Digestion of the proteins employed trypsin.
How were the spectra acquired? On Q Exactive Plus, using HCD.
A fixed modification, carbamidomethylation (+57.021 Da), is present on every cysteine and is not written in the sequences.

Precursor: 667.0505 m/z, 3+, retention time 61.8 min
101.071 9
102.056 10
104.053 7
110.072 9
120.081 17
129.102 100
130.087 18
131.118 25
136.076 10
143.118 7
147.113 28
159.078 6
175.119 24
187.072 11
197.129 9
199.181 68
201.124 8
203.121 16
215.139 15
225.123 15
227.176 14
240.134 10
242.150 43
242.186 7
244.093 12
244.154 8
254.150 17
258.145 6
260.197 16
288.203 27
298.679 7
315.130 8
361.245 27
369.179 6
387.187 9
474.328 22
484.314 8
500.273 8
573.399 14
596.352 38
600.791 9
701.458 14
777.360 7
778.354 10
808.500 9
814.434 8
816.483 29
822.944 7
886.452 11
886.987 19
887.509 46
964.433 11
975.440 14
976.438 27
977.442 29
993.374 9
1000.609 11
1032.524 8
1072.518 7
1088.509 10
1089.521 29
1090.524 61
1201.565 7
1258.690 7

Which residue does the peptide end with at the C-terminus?
That is lysine (K).

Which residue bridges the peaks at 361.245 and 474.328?
Gap: 113.083 | Match: leucine or isoleucine (L/I) | Residue mass: 113.084

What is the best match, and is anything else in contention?
LLKEEKEELADQVLTLK [very strong]

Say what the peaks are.
147.113 y1
260.197 y2
361.245 y3
474.328 y4
573.399 y5
701.458 y6
816.483 y7
1000.609 y9
1258.690 y11
822.944 y14²⁺
886.987 y15²⁺
227.176 b2
484.314 b4
500.273 b8²⁺
129.102 y1-H2O
130.087 y1-NH3
242.186 y2-H2O
814.434 y14-NH3²⁺
199.181 a2
315.130 ADQ internal
369.179 KEE-H2O internal
387.187 KEE internal
101.071 Imm-Q
102.056 Imm-E